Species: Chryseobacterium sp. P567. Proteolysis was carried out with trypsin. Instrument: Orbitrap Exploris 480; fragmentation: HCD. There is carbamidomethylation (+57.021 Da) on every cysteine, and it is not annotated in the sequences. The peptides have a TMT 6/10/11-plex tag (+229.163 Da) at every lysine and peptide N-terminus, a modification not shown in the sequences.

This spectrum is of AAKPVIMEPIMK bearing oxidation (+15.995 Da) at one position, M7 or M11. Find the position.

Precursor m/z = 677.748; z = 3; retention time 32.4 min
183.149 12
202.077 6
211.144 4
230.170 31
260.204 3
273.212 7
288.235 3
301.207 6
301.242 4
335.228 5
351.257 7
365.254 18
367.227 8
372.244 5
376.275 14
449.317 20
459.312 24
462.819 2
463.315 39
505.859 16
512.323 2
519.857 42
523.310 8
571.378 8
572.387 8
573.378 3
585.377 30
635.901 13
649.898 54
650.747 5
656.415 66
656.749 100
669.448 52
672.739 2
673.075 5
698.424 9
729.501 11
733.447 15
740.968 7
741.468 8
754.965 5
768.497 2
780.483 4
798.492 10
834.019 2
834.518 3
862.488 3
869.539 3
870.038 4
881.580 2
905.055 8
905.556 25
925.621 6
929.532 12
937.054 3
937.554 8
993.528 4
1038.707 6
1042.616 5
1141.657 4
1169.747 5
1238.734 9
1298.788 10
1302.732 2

The peptide is AAKPVIMEPIM(+15.99)K, with the modification on M11. On the basis of b7²⁺ at 585.377, b8²⁺ at 649.898 and y4 at 733.447, the site that fits is M11, not M7.

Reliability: 99%
Annotated peaks:
- y1, 376.275
- y2, 523.310
- y4, 733.447
- y4²⁺, 367.227
- y5, 862.488
- y6, 993.528
- y9, 1302.732
- b1, 301.207
- b2, 372.244
- b3, 729.501
- b3²⁺, 365.254
- b5, 925.621
- b5²⁺, 463.315
- b6, 1038.707
- b6²⁺, 519.857
- b7, 1169.747
- b7²⁺, 585.377
- b8, 1298.788
- b8²⁺, 649.898
- b9²⁺, 698.424
- b10²⁺, 754.965
- y2-CH4SO, 459.312
- y4-CH4SO, 669.448
- y4-CH4SO²⁺, 335.228
- y5-CH4SO, 798.492
- y6-CH4SO, 929.532
- y7-CH4SO, 1042.616
- y9-CH4SO, 1238.734
- a1, 273.212
- p-CH4SO³⁺, 656.415
- whole tag, 230.170
- p-CH4SO³⁺+i, 656.749